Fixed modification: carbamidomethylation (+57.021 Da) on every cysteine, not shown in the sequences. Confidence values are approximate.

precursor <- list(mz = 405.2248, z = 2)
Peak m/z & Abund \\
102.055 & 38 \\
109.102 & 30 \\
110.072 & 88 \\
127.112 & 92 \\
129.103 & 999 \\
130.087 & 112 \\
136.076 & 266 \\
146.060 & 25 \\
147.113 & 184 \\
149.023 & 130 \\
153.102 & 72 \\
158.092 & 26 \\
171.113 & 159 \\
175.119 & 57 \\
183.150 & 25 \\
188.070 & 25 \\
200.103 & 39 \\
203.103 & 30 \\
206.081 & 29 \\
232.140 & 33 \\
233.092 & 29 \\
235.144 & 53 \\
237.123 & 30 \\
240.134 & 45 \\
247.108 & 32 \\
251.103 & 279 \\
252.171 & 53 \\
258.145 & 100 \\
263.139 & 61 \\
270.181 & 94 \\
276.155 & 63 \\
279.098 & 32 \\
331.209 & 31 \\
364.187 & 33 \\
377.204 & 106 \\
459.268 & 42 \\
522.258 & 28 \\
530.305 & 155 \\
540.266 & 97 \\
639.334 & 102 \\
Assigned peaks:
129.10  y1-H2O
136.08  imm(Y)
147.11  y1
171.11  b2
130.09  y1-NH3
377.20  y3
639.33  y5
258.15  y2-H2O
540.27  y4
270.18  b3
153.10  b2-H2O
276.16  y2
252.17  b3-H2O
102.06  imm(E)
364.19  internal VYT
522.26  y4-H2O
Best hit: AVVYTEK
Probability correct: 0.99
PTMs: none
Matched intensity: 64%
Bonds covered: 5 of 6
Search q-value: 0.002
Species: Equus caballus
Precursor neutral mass: 808.435 Da
Specificity: one end was not made by the enzyme

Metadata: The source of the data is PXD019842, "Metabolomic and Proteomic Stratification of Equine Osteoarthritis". The material is from Equus caballus. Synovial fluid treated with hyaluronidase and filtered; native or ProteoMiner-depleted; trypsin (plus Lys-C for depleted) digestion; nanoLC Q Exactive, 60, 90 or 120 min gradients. Protease for the digest: trypsin. The data come from Q Exactive.